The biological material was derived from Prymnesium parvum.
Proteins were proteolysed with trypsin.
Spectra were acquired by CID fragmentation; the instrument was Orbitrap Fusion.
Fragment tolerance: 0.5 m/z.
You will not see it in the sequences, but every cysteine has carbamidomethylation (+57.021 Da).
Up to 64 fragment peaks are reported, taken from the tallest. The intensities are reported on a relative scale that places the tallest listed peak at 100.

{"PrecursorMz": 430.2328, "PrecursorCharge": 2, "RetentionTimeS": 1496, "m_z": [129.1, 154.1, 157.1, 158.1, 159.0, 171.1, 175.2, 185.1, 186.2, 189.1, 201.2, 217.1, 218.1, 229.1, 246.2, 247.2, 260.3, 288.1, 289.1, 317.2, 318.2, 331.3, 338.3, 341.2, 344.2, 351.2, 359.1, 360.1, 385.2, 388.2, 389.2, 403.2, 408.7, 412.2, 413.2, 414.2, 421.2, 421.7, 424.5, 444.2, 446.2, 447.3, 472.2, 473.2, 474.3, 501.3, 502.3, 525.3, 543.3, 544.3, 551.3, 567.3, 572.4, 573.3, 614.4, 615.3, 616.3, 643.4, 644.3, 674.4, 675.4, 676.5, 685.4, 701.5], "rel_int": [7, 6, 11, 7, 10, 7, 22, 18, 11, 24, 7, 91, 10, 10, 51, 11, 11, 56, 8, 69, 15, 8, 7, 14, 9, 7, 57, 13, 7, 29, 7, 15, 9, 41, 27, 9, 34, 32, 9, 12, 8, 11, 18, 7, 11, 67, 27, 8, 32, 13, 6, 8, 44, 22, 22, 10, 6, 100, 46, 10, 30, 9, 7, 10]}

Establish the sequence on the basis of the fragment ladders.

Precursor m/z = 430.2328, charge = 2+, neutral mass = 858.451 Da.

y series, C-terminal end first, starting from the mass of water plus a proton (19.018):
y1 175.2: +156.2 = R
y2 246.2: +71.0 = A
y3 317.2: +71.0 = A
y4 388.2: +71.0 = A
y5 501.3: +113.1 = L/I
y6 572.4: +71.1 = A
y7 701.5: +129.1 = E
Taking the last y ion from MH+ leaves 158.0 = a gap that may be A + S, or G + T (this step gives no order)

Reading the b ions from the N-terminus, with a proton (1.007) as the start:
b2 159.0: +158.0 = a gap that may be A + S, or G + T (this step gives no order)
b3 288.1: +129.1 = E
b4 359.1: +71.0 = A
b5 472.2: +113.1 = L/I
b6 543.3: +71.1 = A
b7 614.4: +71.1 = A
b8 685.4: +71.0 = A
What is left from the last b ion to MH+ less water: 156.0 = R

What the steps support is <gap 158.0>EALAAAR; they leave the rest open. Leu and Ile weigh the same, so both are written L.

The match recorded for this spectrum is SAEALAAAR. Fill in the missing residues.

SA weighs 158.069, for the gap of 158.0.
The peptide's calculated mass is 858.456 Da.

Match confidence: high, 99%
Assigned peaks:
157.1 y1-H2O
159.0 b2
175.2 y1
229.1 y2-NH3
246.2 y2
288.1 b3
317.2 y3
341.2 b4-H2O
351.2 y7++
359.1 b4
360.1 b4 isotope
388.2 y4
389.2 y4 isotope
421.2 precursor-H2O++
472.2 b5
473.2 b5 isotope
501.3 y5
502.3 y5 isotope
525.3 b6-H2O
543.3 b6
544.3 b6 isotope
572.4 y6
573.3 y6 isotope
614.4 b7
615.3 b7 isotope
685.4 b8
701.5 y7